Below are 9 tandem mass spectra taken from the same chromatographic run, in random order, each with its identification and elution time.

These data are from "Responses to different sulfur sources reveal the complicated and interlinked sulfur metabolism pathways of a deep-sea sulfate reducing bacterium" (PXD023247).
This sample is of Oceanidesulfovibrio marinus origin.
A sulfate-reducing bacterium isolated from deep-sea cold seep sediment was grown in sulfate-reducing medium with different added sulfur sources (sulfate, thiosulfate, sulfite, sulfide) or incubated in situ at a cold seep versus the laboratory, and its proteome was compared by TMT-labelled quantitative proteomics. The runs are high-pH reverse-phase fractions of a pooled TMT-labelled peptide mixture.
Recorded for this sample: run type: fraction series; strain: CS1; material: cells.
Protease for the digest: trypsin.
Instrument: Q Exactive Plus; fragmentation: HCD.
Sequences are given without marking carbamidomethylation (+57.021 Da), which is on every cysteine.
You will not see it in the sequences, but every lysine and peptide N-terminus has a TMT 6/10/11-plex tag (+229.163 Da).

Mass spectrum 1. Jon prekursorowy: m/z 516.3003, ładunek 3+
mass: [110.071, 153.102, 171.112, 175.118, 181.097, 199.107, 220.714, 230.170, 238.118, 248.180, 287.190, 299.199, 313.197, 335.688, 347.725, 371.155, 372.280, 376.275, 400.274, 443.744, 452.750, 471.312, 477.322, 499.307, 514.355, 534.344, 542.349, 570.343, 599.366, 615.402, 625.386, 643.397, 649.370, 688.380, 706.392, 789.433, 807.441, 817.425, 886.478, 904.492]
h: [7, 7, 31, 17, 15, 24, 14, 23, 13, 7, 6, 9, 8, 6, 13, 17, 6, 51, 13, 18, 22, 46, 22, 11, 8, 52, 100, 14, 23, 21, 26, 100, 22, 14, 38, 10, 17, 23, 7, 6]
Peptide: GLAATPTGDGTK - almost certain, 99%
Assignments:
- 171.112: int TP-CO
- 181.097: int TP-H2O
- 199.107: int TP
- 230.170: tag ion
- 287.190: b1+
- 371.155: int PTGD
- 372.280: a2+
- 376.275: y1+
- 400.274: b2+
- 443.744: y7-H2O++
- 452.750: y7++
- 471.312: b3+
- 477.322: y2+
- 514.355: a4+
- 534.344: y3+
- 542.349: b4+
- 615.402: a5+
- 625.386: b5-H2O+
- 643.397: b5+
- 649.370: y4+
- 688.380: y5-H2O+
- 706.392: y5+
- 789.433: y6-H2O+
- 807.441: y6+
- 886.478: y7-H2O+
- 904.492: y7+
Retention time: 22.4 min

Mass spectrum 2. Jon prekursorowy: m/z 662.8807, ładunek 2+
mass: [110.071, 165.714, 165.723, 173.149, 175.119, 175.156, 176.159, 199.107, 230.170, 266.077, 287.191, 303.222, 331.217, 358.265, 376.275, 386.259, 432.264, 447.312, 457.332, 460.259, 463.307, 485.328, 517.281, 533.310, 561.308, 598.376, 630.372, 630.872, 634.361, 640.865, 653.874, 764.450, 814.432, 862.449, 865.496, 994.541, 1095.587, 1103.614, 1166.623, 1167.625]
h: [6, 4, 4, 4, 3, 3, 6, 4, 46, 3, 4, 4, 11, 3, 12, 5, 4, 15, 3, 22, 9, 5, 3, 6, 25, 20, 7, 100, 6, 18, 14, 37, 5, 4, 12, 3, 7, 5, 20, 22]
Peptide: TETPGFSK - almost certain, 99%
Assignments:
- 230.170: tag ion
- 303.222: a1+
- 331.217: b1+
- 358.265: y1-H2O+
- 376.275: y1+
- 432.264: a2+
- 460.259: b2+
- 463.307: y2+
- 533.310: a3+
- 561.308: b3+
- 653.874: precursor-H2O++
- 764.450: y5+
- 862.449: b6+
- 865.496: y6+
- 994.541: y7+
Retention time: 24.1 min

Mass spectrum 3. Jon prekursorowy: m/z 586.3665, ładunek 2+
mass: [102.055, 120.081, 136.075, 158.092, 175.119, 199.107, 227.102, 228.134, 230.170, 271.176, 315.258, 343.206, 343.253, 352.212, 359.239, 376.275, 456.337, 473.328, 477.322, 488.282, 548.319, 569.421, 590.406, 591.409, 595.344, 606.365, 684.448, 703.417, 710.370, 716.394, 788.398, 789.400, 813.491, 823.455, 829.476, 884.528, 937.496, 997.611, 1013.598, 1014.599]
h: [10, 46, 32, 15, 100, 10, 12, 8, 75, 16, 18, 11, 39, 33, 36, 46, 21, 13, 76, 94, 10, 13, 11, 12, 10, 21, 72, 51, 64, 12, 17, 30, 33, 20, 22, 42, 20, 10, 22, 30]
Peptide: LLLDEAIR - almost certain, 99%
Assignments:
- 102.055: immonium E
- 158.092: y1-NH3+
- 175.119: y1+
- 230.170: tag ion
- 271.176: y2-NH3+
- 315.258: a1+
- 343.253: b1+
- 359.239: y3+
- 456.337: b2+
- 488.282: y4+
- 569.421: b3+
- 684.448: b4+
- 716.394: y6+
- 813.491: b5+
- 829.476: y7+
- 884.528: b6+
- 997.611: b7+
Retention time: 44.0 min

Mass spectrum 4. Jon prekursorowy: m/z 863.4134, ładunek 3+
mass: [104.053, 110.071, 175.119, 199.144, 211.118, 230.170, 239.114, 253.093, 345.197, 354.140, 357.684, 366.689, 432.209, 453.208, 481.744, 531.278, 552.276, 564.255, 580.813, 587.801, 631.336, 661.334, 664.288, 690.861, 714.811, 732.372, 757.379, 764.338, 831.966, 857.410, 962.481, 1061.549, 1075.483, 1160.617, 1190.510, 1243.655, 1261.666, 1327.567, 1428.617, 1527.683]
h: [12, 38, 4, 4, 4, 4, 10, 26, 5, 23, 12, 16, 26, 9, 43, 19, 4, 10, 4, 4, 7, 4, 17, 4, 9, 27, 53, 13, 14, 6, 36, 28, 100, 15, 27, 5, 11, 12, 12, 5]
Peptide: DSQTAMVVVTHDPDVAEQCTR - almost certain, 99%
Assignments:
- 104.053: immonium M
- 110.071: immonium H
- 175.119: y1+
- 199.144: int VV
- 211.118: int TH-CO
- 230.170: tag ion
- 239.114: int TH
- 253.093: int HD
- 345.197: b1+
- 354.140: int THD
- 432.209: y7++
- 453.208: int VTHD
- 564.255: y4+
- 661.334: b4+
- 664.288: y11++
- 690.861: b11-H2O++
- 714.811: y12++
- 732.372: b5+
- 757.379: b12++
- 764.338: y6+
- 857.410: precursor-H2O+++
- 962.481: b7+
- 1061.549: b8+
- 1075.483: y9+
- 1160.617: b9+
- 1190.510: y10+
- 1243.655: b10-H2O+
- 1261.666: b10+
- 1327.567: y11+
- 1428.617: y12+
- 1527.683: y13+
Retention time: 27.4 min

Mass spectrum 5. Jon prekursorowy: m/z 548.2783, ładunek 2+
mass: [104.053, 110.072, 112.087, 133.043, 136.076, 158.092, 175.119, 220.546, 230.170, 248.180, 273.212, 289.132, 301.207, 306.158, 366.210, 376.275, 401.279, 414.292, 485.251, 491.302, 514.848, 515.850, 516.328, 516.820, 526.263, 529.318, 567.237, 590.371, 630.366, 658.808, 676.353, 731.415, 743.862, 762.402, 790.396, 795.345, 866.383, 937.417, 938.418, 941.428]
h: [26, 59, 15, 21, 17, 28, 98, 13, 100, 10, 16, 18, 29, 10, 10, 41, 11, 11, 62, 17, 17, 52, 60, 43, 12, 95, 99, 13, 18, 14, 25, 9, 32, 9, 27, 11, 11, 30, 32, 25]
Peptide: ALDTCMR - almost certain, 99%
Assignments:
- 104.053: immonium M
- 112.087: immonium R-NH3
- 133.043: immonium C(cam)
- 158.092: y1-NH3+
- 175.119: y1+
- 230.170: tag ion
- 273.212: a1+
- 289.132: y2-NH3+
- 301.207: b1+
- 306.158: y2+
- 414.292: b2+
- 529.318: b3+
- 567.237: y4+
- 630.366: b4+
- 762.402: a5+
- 790.396: b5+
- 795.345: y6+
Retention time: 19.0 min

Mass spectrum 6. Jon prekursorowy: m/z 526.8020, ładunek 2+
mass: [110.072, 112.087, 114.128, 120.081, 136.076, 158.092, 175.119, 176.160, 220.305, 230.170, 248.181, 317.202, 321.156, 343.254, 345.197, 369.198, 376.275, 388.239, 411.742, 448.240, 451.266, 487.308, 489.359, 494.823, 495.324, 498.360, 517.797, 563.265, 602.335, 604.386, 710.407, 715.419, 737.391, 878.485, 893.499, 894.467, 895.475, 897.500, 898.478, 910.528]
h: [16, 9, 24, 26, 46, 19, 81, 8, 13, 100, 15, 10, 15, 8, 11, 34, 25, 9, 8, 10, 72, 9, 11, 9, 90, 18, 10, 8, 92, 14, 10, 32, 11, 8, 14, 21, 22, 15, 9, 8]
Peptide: SAVDLYR - almost certain, 99%
Assignments:
- 112.087: immonium R-NH3
- 136.076: immonium Y
- 158.092: y1-NH3+
- 175.119: y1+
- 230.170: tag ion
- 317.202: b1+
- 321.156: y2-NH3+
- 388.239: b2+
- 451.266: y3+
- 487.308: b3+
- 517.797: precursor-H2O++
- 602.335: b4+
- 715.419: b5+
- 878.485: b6+
Retention time: 22.6 min

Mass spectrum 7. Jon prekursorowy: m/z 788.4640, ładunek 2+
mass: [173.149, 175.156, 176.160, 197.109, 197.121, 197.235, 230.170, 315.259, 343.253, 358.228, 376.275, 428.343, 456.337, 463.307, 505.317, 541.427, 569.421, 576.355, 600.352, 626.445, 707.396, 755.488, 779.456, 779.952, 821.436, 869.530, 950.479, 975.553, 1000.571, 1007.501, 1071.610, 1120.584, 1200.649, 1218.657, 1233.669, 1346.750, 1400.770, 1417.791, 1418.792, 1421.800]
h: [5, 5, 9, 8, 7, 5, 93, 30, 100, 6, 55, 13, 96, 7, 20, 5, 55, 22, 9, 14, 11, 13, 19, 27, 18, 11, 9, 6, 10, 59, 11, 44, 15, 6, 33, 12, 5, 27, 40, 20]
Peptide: LIIGENMAEK - almost certain, 99%
Assignments:
- 230.170: tag ion
- 315.259: a1+
- 343.253: b1+
- 376.275: y1+
- 428.343: a2+
- 456.337: b2+
- 505.317: y2+
- 541.427: a3+
- 569.421: b3+
- 576.355: y3+
- 626.445: b4+
- 707.396: y4+
- 755.488: b5+
- 779.456: precursor-H2O++
- 779.952: precursor-NH3++
- 821.436: y5+
- 869.530: b6+
- 950.479: y6+
- 1000.571: b7+
- 1007.501: y7+
- 1071.610: b8+
- 1120.584: y8+
- 1200.649: b9+
- 1233.669: y9+
Retention time: 41.6 min

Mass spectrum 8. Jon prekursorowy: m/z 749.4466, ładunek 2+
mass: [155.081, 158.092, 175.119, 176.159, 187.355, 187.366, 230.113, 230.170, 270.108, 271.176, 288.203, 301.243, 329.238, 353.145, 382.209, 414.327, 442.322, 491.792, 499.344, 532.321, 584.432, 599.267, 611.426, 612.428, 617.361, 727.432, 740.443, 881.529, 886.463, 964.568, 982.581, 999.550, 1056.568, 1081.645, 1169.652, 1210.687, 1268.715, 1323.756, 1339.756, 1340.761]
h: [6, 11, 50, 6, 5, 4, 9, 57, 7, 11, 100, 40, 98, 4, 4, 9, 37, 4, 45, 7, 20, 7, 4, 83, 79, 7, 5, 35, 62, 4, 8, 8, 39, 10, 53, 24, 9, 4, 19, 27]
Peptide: VIGLPGDTVEIR - almost certain, 99%
Assignments:
- 155.081: int PG
- 158.092: y1-NH3+
- 175.119: y1+
- 230.170: tag ion
- 270.108: int PGD
- 271.176: y2-NH3+
- 288.203: y2+
- 301.243: a1+
- 329.238: b1+
- 414.327: a2+
- 442.322: b2+
- 499.344: b3+
- 584.432: a4+
- 599.267: int PGDTVE
- 612.428: b4+
- 617.361: y5+
- 740.443: precursor-H2O++
- 881.529: b7+
- 886.463: y8+
- 964.568: b8-H2O+
- 982.581: b8+
- 999.550: y9+
- 1056.568: y10+
- 1081.645: b9+
- 1169.652: y11+
- 1210.687: b10+
Retention time: 44.1 min

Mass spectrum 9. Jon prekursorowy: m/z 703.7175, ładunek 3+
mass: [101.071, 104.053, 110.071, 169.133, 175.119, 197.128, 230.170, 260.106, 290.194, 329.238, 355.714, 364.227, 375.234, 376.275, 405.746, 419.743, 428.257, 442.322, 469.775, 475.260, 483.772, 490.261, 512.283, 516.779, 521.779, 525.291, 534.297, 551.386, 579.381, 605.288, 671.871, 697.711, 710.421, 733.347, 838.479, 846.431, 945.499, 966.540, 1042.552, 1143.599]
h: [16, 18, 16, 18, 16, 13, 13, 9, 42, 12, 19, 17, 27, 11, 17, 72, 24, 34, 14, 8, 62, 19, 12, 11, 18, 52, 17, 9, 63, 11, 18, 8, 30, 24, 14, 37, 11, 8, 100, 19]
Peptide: VIHMQQTPVLQDDSIR - almost certain, 99%
Assignments:
- 101.071: immonium Q
- 104.053: immonium M
- 110.071: immonium H
- 169.133: int PV-CO
- 175.119: y1+
- 197.128: int PV
- 230.170: tag ion
- 260.106: int MQ
- 290.194: b3++
- 329.238: b1+
- 355.714: b4++
- 375.234: y3+
- 419.743: b5++
- 442.322: b2+
- 475.260: b6-NH3++
- 483.772: b6++
- 490.261: y4+
- 521.779: y9++
- 525.291: b7-H2O++
- 534.297: b7++
- 551.386: a3+
- 579.381: b3+
- 605.288: y5+
- 697.711: precursor-H2O+++
- 710.421: b4+
- 733.347: y6+
- 838.479: b5+
- 846.431: y7+
- 945.499: y8+
- 966.540: b6+
- 1042.552: y9+
- 1143.599: y10+
Retention time: 33.7 min